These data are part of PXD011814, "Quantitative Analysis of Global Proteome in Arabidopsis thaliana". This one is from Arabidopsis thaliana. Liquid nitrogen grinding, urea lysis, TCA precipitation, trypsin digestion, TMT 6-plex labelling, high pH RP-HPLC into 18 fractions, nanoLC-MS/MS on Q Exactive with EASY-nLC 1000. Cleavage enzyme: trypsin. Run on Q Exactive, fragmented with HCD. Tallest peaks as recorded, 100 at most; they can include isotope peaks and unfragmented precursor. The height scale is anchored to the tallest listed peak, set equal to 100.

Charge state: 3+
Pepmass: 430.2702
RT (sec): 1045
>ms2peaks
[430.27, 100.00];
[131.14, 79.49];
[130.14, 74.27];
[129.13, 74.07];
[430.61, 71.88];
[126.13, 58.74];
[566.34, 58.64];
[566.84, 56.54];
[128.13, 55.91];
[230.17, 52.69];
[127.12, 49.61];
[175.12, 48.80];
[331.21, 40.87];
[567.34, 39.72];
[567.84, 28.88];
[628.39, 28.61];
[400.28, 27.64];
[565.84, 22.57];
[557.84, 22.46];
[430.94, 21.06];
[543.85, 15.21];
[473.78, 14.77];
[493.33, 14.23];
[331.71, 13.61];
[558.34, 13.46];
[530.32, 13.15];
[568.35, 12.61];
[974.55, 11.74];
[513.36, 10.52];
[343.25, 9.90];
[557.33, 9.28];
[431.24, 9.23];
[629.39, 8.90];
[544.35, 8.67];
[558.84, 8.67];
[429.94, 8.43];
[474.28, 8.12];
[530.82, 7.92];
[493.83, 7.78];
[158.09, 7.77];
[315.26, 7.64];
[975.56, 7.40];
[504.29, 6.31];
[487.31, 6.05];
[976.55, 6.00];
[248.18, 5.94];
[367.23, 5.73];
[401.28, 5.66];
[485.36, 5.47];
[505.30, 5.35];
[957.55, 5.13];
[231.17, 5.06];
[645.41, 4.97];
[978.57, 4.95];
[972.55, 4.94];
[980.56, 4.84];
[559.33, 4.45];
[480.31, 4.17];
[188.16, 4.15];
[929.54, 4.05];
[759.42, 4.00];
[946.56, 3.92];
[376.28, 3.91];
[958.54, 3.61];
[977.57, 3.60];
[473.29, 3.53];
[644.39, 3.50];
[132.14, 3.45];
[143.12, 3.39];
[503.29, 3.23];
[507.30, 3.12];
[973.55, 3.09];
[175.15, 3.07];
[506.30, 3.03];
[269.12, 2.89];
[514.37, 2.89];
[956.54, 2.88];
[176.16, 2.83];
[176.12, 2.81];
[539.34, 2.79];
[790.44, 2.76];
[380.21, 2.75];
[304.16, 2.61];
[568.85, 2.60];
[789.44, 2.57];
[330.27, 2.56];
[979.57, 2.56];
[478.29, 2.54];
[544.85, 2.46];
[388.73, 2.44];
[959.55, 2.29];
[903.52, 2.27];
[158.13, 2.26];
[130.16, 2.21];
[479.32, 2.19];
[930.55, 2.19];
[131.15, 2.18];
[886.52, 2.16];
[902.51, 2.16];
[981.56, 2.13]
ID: [TMT6plex]-LGIDK[TMT6plex]ER (confidence 99%)
Mods: a TMT 6/10/11-plex tag on the N-terminus and a TMT 6/10/11-plex tag on K5
Theoretical neutral mass: 1287.7916 Da
Backbone bonds with an ion: 6 of 6
Neutral mass: 1287.789 Da
Matched peaks:
| m/z | ion |
|---|---|
| 430.27 | p³⁺ |
| 131.14 | tag reporter |
| 130.14 | tag reporter |
| 129.13 | tag reporter |
| 430.61 | p³⁺ M+1 |
| 126.13 | tag reporter |
| 128.13 | tag reporter |
| 230.17 | whole tag |
| 127.12 | tag reporter |
| 175.12 | y1 |
| 331.21 | y3²⁺ |
| 628.39 | b4 |
| 400.28 | b2 |
| 430.94 | p³⁺ M+2 |
| 473.78 | y6²⁺ |
| 493.33 | b5²⁺ |
| 331.71 | y3²⁺ M+1 |
| 513.36 | b3 |
| 343.25 | b1 |
| 629.39 | b4 M+1 |
| 474.28 | y6²⁺ M+1 |
| 493.83 | b5²⁺ M+1 |
| 158.09 | y1-NH3 |
| 315.26 | a1 |
| 401.28 | b2 M+1 |
| 485.36 | a3 |
| 231.17 | whole tag M+1 |
| 759.42 | y4-NH3 |
| 946.56 | y6 |
| 473.29 | internal DK[TMT6plex] |
| 644.39 | y3-NH3 |
| 132.14 | tag reporter M+1 |
| 514.37 | b3 M+1 |
| 176.12 | y1 M+1 |
| 380.21 | y4-NH3²⁺ |
| 304.16 | y2 |
| 388.73 | y4²⁺ |